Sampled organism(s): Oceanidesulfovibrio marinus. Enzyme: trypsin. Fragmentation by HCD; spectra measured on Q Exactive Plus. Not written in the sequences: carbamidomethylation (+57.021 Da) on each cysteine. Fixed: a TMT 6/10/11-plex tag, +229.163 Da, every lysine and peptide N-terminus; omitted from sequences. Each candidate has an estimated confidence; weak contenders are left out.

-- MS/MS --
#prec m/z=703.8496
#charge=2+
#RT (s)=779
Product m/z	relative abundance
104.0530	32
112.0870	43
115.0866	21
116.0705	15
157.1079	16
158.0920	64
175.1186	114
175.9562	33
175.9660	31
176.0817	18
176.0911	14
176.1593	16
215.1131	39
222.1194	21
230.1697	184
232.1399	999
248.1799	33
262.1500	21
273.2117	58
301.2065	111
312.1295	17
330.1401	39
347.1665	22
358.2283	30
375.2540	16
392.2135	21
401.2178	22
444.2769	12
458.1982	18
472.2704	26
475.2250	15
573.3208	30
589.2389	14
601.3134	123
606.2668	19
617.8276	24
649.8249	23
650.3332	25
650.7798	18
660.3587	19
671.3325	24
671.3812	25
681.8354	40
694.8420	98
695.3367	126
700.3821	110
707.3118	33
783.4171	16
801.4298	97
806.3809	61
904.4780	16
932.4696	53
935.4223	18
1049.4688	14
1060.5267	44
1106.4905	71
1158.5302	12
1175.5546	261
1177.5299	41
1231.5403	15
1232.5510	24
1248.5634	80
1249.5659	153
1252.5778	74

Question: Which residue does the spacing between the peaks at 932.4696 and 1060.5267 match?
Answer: Gap: 128.0571 | Match: glutamine (Q) | Residue mass: 128.0586

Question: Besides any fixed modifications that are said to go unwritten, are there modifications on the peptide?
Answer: No modification to report.

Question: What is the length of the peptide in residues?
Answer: Peptide length = 11 residues.

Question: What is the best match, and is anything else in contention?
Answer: AGNEVTMQDGR [confident]

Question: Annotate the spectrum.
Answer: imm M 104.0530, imm R-NH3 112.0870, y1-H2O 157.1079, y1-NH3 158.0920, y1 175.1186, y2-NH3 215.1131, tag ion 230.1697, y2 232.1399, a1 273.2117, b1 301.2065, y3-NH3 330.1401, y3 347.1665, b2 358.2283, a3 444.2769, y4-NH3 458.1982, b3 472.2704, y4 475.2250, a4 573.3208, y5-NH3 589.2389, b4 601.3134, y5 606.2668, parent-H2O^2 694.8420, parent-NH3^2 695.3367, b5 700.3821, y6 707.3118, b6-H2O 783.4171, b6 801.4298, y7 806.3809, a7 904.4780, b7 932.4696, y8 935.4223, y9 1049.4688, b8 1060.5267, y10 1106.4905, b9-NH3 1158.5302, b9 1175.5546

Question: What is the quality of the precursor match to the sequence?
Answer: The computed m/z is 703.8484; the error is therefore +1.7 ppm.

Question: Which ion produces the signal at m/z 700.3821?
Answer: m/z 700.3821 = b5; the first 5 residues (AGNEV), charge 1+.